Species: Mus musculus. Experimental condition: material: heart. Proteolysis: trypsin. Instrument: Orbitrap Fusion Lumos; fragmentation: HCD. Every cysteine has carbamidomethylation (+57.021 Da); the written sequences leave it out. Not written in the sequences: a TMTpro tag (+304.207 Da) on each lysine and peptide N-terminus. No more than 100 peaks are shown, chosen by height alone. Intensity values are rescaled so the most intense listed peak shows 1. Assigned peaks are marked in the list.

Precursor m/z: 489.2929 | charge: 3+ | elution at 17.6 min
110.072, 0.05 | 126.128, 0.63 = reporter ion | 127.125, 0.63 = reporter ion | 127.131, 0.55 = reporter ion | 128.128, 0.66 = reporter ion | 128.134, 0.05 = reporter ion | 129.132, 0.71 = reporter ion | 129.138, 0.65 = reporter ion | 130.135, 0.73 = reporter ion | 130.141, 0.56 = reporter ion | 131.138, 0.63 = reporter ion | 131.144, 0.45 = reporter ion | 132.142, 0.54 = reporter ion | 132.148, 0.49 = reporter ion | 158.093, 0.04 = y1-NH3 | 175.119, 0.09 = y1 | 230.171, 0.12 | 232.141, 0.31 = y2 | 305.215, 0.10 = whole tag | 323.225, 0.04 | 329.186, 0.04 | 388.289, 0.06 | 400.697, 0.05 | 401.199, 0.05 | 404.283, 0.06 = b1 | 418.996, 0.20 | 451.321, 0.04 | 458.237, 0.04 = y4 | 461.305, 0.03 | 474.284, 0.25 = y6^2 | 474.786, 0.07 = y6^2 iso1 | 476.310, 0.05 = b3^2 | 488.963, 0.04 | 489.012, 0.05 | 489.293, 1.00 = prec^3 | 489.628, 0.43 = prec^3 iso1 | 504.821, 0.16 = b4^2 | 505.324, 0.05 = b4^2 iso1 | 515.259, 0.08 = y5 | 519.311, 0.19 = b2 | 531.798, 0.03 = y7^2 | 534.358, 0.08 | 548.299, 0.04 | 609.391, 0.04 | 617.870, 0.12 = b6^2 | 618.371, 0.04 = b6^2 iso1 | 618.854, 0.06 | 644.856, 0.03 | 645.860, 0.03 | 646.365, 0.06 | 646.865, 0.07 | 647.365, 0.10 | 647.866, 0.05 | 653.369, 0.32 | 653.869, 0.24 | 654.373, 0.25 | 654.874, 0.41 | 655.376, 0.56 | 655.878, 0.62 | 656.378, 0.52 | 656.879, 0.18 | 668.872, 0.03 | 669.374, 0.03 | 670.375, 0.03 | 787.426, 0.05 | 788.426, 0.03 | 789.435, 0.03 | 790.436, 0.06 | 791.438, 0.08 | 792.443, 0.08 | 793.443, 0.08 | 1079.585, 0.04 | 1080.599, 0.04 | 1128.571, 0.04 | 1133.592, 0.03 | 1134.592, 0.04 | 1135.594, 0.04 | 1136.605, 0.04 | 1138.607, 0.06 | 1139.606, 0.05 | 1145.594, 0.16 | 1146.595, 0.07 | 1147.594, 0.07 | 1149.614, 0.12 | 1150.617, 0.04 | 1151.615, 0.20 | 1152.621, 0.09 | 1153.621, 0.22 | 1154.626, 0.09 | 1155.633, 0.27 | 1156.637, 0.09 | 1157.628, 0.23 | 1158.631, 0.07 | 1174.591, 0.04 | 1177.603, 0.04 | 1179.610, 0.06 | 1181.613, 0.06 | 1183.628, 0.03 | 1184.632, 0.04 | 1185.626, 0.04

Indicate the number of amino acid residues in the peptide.
Length: 8 residues.

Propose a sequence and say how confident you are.
VDKGPEGR - 99%

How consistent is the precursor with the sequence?
Using the theoretical m/z of 489.2921, one obtains an error of +1.6 ppm.

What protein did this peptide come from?
Smoothelin (Smtn, Q921U8), residues 566 to 573.

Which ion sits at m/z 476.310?
That's b3^2 at m/z 476.310, in other words the first 3 residues (VDK), charge 2+.